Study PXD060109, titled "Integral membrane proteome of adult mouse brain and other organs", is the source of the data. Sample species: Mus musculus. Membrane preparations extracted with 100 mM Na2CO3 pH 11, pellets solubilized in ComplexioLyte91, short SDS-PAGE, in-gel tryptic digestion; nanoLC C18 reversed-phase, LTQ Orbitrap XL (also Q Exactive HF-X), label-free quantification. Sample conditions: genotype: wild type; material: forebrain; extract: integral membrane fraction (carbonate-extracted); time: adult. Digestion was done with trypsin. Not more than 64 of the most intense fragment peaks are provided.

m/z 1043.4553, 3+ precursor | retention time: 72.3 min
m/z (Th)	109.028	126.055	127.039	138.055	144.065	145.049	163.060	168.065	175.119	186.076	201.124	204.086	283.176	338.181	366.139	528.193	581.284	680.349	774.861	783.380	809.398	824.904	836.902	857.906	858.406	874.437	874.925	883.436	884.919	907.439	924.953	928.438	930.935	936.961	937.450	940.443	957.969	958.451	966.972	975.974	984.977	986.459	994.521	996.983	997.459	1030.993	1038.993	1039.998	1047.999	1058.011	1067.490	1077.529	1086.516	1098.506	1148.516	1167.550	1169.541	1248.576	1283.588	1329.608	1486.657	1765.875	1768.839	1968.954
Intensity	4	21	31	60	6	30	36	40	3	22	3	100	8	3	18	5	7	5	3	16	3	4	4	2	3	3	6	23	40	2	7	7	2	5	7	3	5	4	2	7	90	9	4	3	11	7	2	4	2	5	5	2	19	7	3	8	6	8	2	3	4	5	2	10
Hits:
  ISPGKN[Glycan:HexNAc2Hex5Fuc1]ATGMEVGWYR (0.90)
Mods: an N-glycan of composition HexNAc2Hex5Fuc1 on N6
Chemical formula: C130H206N24O62S
Theoretical neutral mass: 3127.3425 Da
Precursor mass error: +0.5 ppm
Explained intensity: 64%
Cleavages seen: 11 of 15
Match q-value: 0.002
From protein: Myelin-oligodendrocyte glycoprotein (Mog, Q61885)
Location: 54-69
Organism: Mus musculus
Observed mass: 3127.344 Da
Fragment assignments:
ox HexNAc fragment 138.055
ox HexNAc fragment 144.065
ox HexNAc-2H2O 168.065
y(1) 175.119
ox HexNAc-H2O 186.076
b(2) 201.124
ox HexNAc 204.086
internal-PGK 283.176
y(2) 338.181
ox HexHexNAc 366.139
ox Hex2HexNAc 528.193
y(4) 581.284
y(5) 680.349
y(14)-NH3^2 774.861
y(14)^2 783.380
y(6) 809.398
Y0^2 883.436
y(7) 940.443
Y1^2 984.977
y(8) 997.459
Y1+Fuc^2 1058.011
b(11) 1086.516
y(9) 1098.506
Y3^2 1167.550
y(10) 1169.541
Y4^2 1248.576
y(11) 1283.588
Y5^2 1329.608
Y0 1765.875
Y1 1968.954